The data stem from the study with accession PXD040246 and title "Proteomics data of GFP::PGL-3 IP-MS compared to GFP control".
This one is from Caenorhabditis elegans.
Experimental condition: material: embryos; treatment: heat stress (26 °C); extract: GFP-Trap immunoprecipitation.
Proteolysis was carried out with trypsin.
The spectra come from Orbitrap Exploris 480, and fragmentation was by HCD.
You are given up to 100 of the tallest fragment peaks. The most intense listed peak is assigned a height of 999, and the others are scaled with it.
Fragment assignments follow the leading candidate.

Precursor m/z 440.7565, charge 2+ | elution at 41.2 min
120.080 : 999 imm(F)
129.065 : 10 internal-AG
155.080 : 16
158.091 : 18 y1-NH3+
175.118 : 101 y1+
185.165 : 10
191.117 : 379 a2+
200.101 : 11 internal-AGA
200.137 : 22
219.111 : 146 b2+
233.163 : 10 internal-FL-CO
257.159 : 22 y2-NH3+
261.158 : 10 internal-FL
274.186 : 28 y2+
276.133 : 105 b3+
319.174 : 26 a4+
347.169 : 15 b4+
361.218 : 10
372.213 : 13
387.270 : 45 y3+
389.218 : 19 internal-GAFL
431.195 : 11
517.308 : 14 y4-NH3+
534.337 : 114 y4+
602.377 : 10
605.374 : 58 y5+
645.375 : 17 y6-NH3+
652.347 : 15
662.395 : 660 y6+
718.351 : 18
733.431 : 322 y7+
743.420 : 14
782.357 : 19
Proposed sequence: FAGAFLVR, probability 0.99
PTMs: none
Chemical formula: C43H65N11O9
Monoisotopic mass: 879.4967 Da
Precursor mass error: +2.0 ppm
Matched intensity: 95%
Cleavages seen: 7 of 7
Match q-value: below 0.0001
Organism: Caenorhabditis elegans